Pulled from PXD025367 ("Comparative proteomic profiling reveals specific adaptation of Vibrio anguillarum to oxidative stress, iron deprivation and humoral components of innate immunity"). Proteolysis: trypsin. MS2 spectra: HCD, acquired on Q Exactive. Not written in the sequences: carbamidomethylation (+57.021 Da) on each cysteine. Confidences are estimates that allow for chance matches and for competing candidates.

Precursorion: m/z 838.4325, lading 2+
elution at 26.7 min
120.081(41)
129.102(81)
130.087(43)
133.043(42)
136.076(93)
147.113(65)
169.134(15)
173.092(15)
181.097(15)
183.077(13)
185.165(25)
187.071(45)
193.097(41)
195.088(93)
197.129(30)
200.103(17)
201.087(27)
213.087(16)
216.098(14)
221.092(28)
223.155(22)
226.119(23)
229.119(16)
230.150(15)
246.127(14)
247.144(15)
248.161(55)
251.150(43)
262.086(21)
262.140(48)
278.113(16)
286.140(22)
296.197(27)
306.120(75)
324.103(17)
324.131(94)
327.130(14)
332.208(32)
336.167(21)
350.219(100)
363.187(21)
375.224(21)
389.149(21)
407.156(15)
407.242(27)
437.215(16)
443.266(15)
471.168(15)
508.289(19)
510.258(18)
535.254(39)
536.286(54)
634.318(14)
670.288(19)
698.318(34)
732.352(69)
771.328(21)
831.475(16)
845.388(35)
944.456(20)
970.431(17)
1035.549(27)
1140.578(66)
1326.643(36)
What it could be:
1) VLHGEPVVFYCLN(deam)K	almost certain, 99%
Modifications: deamidation on N13
Chemical formula: C78H118N18O21S
Theoretical neutral mass: 1674.8440 Da
Share of listed intensity explained: 74%
Cleavages seen: 11 of 13
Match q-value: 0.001
Measured neutral mass: 1674.850 Da
Peak assignments: 147.11 -> y1 | 262.14 -> y2 | 375.22 -> y3 | 535.25 -> y4 | 698.32 -> y5 | 845.39 -> y6 | 944.46 -> y7 | 1140.58 -> y9 | 1326.64 -> y11 | 732.35 -> y12++ | 350.22 -> b3 | 407.24 -> b4 | 536.29 -> b5 | 831.48 -> b8 | 129.10 -> y1-H2O | 130.09 -> y1-NH3 | 332.21 -> b3-H2O | 185.17 -> a2 | 508.29 -> a5 | 169.13 -> int(PV-CO) | 187.07 -> int(GE) | 195.09 -> int(HG) | 197.13 -> int(PV) | 223.16 -> int(LH-CO) | 229.12 -> int(LN(deam)) | 247.14 -> int(VF) | 251.15 -> int(LH) | 296.20 -> int(PVV) | 306.12 -> int(HGE-H2O) | 324.10 -> int(YC) | 324.13 -> int(HGE) | 389.15 -> int(CLN(deam)) | 437.22 -> int(LHGE) | 443.27 -> int(PVVF) | 471.17 -> int(FYC) | 120.08 -> imm F | 133.04 -> imm C(cam) | 136.08 -> imm Y